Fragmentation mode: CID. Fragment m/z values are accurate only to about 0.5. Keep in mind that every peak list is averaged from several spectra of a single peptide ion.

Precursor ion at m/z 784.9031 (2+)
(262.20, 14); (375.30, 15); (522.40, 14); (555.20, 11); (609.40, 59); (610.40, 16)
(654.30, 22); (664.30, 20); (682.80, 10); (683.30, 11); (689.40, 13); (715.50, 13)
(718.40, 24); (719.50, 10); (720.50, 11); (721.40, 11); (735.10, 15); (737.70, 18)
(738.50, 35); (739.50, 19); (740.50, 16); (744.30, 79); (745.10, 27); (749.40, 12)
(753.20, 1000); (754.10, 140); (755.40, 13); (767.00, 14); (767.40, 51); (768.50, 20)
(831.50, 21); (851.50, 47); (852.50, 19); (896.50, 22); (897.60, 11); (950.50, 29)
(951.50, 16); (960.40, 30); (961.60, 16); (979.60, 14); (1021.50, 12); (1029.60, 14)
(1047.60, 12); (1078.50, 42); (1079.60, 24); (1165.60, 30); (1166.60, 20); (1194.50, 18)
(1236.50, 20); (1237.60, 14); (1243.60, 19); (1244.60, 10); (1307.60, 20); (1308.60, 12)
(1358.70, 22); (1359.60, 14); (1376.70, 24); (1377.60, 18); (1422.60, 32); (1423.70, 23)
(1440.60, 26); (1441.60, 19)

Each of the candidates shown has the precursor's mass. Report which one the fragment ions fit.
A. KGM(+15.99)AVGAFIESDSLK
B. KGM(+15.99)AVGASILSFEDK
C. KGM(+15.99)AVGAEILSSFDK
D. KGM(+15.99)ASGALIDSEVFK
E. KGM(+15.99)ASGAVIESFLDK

Final answer: E, KGM(+15.99)ASGAVIESFLDK. Number of matched b and y ions: 5 for A, 12 for B, 8 for C, 12 for D and 21 for E.

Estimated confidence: 99%
Marked peaks: y5 = 609.40, y5 13C = 610.40, b13^2 = 654.30, b8 = 718.40, b8 13C = 719.50, y6 = 738.50, y6 13C = 739.50, b9 = 831.50, y7 = 851.50, y7 13C = 852.50, y8 = 950.50, y8 13C = 951.50, b10 = 960.40, b10 13C = 961.60, y10 = 1078.50, y10 13C = 1079.60, y11 = 1165.60, y11 13C = 1166.60, y12 = 1236.50, y12 13C = 1237.60, y14 = 1440.60, y14 13C = 1441.60